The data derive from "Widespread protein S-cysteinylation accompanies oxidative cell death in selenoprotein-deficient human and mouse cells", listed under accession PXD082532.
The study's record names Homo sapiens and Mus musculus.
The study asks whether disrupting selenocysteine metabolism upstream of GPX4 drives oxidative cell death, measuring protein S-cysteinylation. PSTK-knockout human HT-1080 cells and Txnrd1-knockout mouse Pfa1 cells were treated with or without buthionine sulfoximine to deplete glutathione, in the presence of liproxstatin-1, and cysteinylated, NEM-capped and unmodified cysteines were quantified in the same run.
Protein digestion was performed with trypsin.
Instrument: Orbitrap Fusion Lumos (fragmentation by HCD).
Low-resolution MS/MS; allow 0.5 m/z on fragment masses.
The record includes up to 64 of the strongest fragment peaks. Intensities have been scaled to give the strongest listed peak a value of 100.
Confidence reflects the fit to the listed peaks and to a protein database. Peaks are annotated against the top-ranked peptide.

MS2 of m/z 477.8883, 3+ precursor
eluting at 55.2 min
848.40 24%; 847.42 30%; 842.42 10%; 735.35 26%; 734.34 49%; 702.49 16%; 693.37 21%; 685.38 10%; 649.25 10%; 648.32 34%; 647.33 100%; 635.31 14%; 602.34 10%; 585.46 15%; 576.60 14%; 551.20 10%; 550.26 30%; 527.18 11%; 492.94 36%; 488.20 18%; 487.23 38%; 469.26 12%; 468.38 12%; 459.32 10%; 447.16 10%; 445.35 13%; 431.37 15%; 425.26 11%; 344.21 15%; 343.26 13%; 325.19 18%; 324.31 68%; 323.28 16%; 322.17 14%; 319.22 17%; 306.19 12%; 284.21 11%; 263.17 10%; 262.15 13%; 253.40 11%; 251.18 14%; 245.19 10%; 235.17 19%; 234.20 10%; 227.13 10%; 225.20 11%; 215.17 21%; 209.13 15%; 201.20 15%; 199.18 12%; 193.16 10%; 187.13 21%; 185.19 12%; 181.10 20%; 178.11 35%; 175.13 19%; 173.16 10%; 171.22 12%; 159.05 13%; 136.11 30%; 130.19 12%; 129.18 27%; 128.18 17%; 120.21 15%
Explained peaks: 175.13 [y1 +R] | 322.17 [y2 +F] | 550.26 [y3 +C[Nethylmaleimide]] | 647.33 [y4 +P] | 324.31 [y4(2+)] | 734.34 [y5 +S] | 847.42 [y6 +L] | 492.94 [y7(2+) +H] | 262.15 [b2 +NM[Oxidation]] | 120.21 [Imm-F] | 551.20 [y3 M+1] | 648.32 [y4 M+1] | 735.35 [y5 M+1]
Leading candidate: NM[Oxidation]SVHLSPC[Nethylmaleimide]FR
Chance of being right: 0.99
Mods: oxidation on M2 and N-ethylmaleimide on C9
Chemical formula: C61H94N18O18S2
Calculated monoisotopic mass: 1430.6435 Da
Bonds covered: 8 of 10
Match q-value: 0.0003
Observed mass: 1430.643 Da